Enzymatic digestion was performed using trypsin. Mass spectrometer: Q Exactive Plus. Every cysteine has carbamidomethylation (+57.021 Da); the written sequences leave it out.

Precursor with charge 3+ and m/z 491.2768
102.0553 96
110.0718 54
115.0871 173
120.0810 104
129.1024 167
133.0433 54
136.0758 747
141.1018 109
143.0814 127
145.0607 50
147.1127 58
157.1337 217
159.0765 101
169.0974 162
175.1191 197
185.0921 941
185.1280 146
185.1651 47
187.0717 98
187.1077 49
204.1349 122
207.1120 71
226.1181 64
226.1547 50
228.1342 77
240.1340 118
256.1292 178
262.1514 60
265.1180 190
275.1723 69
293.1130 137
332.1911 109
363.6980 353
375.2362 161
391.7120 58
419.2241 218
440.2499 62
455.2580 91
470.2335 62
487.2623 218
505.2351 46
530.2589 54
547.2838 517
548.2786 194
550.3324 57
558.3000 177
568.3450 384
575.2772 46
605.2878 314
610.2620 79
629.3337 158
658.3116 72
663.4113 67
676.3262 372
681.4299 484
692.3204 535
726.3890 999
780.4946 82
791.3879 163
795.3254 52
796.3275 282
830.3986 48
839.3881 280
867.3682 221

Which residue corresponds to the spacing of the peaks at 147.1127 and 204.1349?
Observed 57.0222, residue mass 57.0215, matched to glycine (G).

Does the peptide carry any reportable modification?
No reportable modification.

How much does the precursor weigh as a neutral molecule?
Take the m/z, subtract 1.00728, multiply what remains by 3, and you get 1470.809 Da.

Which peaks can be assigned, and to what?
147.1127 [y1], 204.1349 [y2], 275.1723 [y3], 332.1911 [y4], 419.2241 [y5], 605.2878 [y7], 692.3204 [y8], 791.3879 [y9], 226.1547 [b2], 455.2580 [b4], 228.1342 [b4^2], 568.3450 [b5], 681.4299 [b6], 780.4946 [b7], 129.1024 [y1-H2O], 187.1077 [y2-NH3], 530.2589 [y6-H2O], 169.0974 [b3-NH3^2], 550.3324 [b5-H2O], 663.4113 [b6-H2O], 440.2499 [PQTI internal], 102.0553 [E immonium]

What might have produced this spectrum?
KPQTIIVSGESGAGK - 99%

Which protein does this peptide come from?
Myosin-D (Q9XYF6), residues 181 to 195.